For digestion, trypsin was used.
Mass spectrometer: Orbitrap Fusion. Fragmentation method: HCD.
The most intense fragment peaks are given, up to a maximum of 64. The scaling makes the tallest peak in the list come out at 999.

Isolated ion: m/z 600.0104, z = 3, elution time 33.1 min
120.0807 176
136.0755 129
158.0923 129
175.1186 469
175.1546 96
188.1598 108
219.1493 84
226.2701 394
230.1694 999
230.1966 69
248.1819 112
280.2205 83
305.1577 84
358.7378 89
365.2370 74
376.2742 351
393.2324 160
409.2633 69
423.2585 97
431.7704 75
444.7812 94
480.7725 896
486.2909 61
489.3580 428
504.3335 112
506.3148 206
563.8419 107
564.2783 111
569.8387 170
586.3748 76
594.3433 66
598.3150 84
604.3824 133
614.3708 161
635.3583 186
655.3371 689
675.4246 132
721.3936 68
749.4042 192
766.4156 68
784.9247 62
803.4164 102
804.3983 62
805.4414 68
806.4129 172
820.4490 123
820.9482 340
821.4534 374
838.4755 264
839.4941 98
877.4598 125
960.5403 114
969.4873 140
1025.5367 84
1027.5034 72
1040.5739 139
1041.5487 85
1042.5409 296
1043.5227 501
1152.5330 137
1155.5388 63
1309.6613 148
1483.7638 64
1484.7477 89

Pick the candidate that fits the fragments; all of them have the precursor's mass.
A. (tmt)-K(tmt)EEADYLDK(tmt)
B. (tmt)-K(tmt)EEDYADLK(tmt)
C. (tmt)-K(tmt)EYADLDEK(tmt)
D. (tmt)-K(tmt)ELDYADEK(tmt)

B. The b and y ion matches total 4 for A, 10 for B, 2 for C and 3 for D.

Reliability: firm
Peaks accounted for:
Y immonium	136.0755
cleaved tag	230.1694
b2²⁺	358.7378
y1	376.2742
b3²⁺	423.2585
b4²⁺	480.7725
y2	489.3580
y3-H2O	586.3748
y3	604.3824
b7²⁺	655.3371
y4	675.4246
y5-NH3	821.4534
b4	960.5403
b7	1309.6613